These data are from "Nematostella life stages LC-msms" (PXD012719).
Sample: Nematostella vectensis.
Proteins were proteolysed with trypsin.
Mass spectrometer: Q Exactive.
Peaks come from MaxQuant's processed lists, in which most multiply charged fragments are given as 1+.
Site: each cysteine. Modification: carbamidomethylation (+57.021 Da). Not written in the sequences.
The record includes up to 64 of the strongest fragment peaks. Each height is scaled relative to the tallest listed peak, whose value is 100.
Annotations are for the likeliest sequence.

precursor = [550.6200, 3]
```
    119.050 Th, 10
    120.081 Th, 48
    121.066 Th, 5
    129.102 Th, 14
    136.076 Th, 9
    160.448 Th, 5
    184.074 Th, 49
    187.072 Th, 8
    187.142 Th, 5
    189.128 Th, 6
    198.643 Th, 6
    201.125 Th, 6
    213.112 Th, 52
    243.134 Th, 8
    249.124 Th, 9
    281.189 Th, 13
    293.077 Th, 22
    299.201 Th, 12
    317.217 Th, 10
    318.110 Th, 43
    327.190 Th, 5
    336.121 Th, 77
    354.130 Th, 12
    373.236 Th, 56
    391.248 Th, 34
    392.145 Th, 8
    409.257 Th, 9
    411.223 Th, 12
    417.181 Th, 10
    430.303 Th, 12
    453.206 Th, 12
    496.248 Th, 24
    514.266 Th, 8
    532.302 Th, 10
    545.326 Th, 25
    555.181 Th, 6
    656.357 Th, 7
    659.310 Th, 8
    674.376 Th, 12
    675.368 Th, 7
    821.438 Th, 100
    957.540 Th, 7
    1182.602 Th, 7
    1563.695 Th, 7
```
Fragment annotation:
317.217: y3
430.303: y4
545.326: y5
674.376: y6
821.438: y7
411.223: y7 2+
187.072: b2
318.110: b3
417.181: b4
659.310: b6
129.102: y1-H2O
656.357: y6-H2O
392.145: int. FED
120.081: imm. F
Peptide candidates:
1) ADMVIEAVFEDLGIK (confidence 0.99)
Modified residues: none
Molecular formula: C74H120N16O24S
Calculated mass: 1648.8382 Da
Precursor mass error: -0.0 ppm
Intensity explained: 39%
Backbone bonds with an ion: 9 of 14
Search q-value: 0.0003
Observed mass: 1648.838 Da
Residues whose order the peaks leave open: A1-D2, I5-E6, A7-V8, G13-K15